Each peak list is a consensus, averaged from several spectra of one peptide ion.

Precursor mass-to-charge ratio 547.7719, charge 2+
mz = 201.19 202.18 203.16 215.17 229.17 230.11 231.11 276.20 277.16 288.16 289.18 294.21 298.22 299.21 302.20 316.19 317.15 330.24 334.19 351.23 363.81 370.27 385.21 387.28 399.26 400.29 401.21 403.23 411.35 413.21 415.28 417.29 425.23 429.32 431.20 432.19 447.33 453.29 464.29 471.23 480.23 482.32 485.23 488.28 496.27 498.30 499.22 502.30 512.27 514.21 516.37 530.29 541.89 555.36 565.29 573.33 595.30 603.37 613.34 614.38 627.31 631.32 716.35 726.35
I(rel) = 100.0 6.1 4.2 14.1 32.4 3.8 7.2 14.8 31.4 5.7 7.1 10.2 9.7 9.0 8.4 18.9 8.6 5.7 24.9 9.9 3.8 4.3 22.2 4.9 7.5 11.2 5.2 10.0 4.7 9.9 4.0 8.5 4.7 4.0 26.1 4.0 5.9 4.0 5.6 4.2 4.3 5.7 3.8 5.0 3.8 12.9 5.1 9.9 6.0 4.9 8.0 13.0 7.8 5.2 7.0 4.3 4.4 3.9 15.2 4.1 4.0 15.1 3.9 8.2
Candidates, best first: {"DLSDVTLGQF": "very strong"}
Formula: C48H75N11O18; Calculated monoisotopic mass: 1093.5292 Da; Share of listed intensity explained: 61%; Backbone bonds with an ion: 7 of 9; Source protein: Thiol peroxidase (tpx, P0A862)
Labelled peaks: 201.19 a2+ | 229.17 b2+ | 276.20 y2-H2O+ | 277.16 y2-NH3+ | 288.16 a3+ | 294.21 y2+ | 298.22 b3-H2O+ | 316.19 b3+ | 334.19 y3-NH3+ | 351.23 y3+ | 403.23 a4+ | 413.21 b4-H2O+ | 431.20 b4+ | 432.19 b4+ iso1 | 464.29 y4+ | 502.30 a5+ | 512.27 b5-H2O+ | 530.29 b5+ | 565.29 y5+ | 603.37 a6+ | 613.34 b6-H2O+ | 614.38 b6-H2O+ iso1 | 631.32 b6+ | 726.35 b7-H2O+

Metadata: This one is from Escherichia coli. The fragments were produced by HCD. The fragment scans are low resolution (about ±0.5 m/z).